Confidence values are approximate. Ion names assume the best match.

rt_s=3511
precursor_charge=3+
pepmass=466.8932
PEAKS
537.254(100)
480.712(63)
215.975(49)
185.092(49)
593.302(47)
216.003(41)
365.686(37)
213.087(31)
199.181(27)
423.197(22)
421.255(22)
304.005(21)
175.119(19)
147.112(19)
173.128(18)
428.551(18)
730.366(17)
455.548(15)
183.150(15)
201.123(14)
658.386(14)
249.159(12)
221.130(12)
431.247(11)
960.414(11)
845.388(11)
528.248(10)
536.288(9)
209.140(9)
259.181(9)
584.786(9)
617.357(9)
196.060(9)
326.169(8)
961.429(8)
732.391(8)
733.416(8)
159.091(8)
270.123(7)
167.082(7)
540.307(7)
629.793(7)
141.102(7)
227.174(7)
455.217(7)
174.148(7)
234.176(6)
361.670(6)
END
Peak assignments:
y1 +R	175.12
y3 +FV	421.26
y4 +D	536.29
y5 +G	593.30
y6 +H	730.37
y6^2	365.69
y7 +D	845.39
y7^2	423.20
y8 +D	960.41
y8^2	480.71
y9^2 +L	537.25
y11^3 +PL	428.55
b2 +DP	213.09
b3 +L	326.17
y9-H2O^2	528.25
y10-H2O^2	584.79
a2	185.09
internal LL-CO	199.18
internal LL	227.17
What it could be:
1) DPLLDDHGDFVR | confident
Mods: none; Chemical formula: C61H91N17O21; Theoretical neutral mass: 1397.6575 Da; Precursor error: +0.2 ppm; Explained intensity: 58%; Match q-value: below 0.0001; Source protein: Unconventional myosin-VI (MYO6, E1BPK6); Neutral mass: 1397.658 Da; Order not fixed by the main ion series: F10-V11

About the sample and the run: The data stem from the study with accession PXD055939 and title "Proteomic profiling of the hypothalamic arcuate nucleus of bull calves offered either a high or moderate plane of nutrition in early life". Species: Bos taurus. The study asks how a high versus moderate plane of nutrition from 2 to 12 weeks of age affects the proteome of the hypothalamic arcuate nucleus in dairy bull calves, in the context of earlier reproductive development. Arcuate nucleus tissue was collected at 12 weeks of age from calves in both diet groups and analysed by label-free proteomics, alongside miRNA and mRNA sequencing. Recorded for this sample: material: hypothalamic arcuate nucleus. Digest: trypsin. Setup: Q Exactive HF, HCD.